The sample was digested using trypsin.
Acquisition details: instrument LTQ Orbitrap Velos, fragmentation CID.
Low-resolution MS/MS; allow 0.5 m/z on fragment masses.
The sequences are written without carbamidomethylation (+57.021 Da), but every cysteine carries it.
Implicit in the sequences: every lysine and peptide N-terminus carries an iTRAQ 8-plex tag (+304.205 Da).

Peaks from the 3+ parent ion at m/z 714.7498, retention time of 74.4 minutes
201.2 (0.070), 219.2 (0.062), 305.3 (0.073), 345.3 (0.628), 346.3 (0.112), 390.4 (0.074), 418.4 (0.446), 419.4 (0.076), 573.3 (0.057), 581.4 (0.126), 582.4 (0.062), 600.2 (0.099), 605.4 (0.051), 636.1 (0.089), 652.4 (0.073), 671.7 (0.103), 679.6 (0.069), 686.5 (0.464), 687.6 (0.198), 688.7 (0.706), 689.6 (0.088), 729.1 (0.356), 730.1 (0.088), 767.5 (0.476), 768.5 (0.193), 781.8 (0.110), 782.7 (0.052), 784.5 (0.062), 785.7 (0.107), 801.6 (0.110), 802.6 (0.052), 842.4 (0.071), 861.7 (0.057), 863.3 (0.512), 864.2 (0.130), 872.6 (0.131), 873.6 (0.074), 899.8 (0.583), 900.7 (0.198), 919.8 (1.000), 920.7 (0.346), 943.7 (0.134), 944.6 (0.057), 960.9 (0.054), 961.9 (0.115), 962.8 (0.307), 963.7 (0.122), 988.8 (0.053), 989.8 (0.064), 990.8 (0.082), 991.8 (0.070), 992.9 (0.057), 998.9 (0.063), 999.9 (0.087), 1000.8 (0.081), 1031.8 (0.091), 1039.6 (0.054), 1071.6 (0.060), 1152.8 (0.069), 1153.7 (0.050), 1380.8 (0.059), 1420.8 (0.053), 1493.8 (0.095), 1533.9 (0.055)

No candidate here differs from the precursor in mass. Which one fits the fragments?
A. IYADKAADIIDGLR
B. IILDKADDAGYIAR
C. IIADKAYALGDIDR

(A)
How many b and y ions match? 20 for A, 4 for B and 4 for C.

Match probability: 99%
Assignments:
y10^2+: 688.7
y3: 345.3
b11^2+: 899.8
y13^2+: 863.3
b4: 767.5
y6: 686.5
b1: 418.4
b8^2+: 729.1
y6 13C: 687.6
b4 13C: 768.5
y9: 943.7
y8: 872.6
b2: 581.4
y12^2+: 781.8
y7: 801.6
b9^2+: 785.7
b7^2+: 671.7
b6^2+: 636.1
b1 13C: 419.4
a1: 390.4
y8 13C: 873.6
b3: 652.4
b10^2+: 842.4
y10-H2O^2+: 679.6
y7-NH3: 784.5
b2 13C: 582.4
y5: 573.3
y9 13C: 944.6
y7 13C: 802.6